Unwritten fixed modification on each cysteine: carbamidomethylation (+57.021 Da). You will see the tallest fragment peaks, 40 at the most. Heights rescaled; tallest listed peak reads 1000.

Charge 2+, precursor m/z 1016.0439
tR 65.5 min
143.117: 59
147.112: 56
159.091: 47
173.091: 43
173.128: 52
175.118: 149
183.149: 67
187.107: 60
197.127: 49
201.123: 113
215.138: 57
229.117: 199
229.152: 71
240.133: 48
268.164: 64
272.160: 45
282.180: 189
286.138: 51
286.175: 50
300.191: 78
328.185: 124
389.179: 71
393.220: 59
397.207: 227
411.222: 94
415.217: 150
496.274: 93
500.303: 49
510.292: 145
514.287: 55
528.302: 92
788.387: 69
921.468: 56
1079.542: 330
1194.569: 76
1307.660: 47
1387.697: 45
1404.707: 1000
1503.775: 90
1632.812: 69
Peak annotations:
173.128	a2
175.118	y1
187.107	internal SV
197.127	internal VP
201.123	b2
229.117	internal VE
268.164	internal SVV-18
282.180	b3-18
286.138	internal LDG
286.175	internal SVV
300.191	b3
328.185	internal VVE
393.220	y3
415.217	internal SVVE
500.303	a5
510.292	b5-18
528.302	b5
921.468	y8
1079.542	y10
1194.569	y11
1307.660	y12
1404.707	y13
1503.775	y14
1632.812	y15
Potential peptides:
1) ISVVEVPLDGTGTQEIAFR	99%
Monoisotopic mass: 2030.0684 Da; Mass error: +2.4 ppm; Explained intensity: 74%; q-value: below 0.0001; Species: Phaeodactylum tricornutum; Precursor neutral mass: 2030.073 Da

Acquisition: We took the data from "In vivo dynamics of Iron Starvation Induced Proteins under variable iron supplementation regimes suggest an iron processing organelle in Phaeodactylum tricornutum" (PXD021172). Taxonomy: Phaeodactylum tricornutum. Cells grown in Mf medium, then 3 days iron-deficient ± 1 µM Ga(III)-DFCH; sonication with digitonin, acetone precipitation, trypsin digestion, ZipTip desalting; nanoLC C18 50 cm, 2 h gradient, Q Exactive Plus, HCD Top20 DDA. Conditions of this sample: material: cells. Enzymatic digestion was performed using trypsin. Instrument for these spectra: Q Exactive Plus.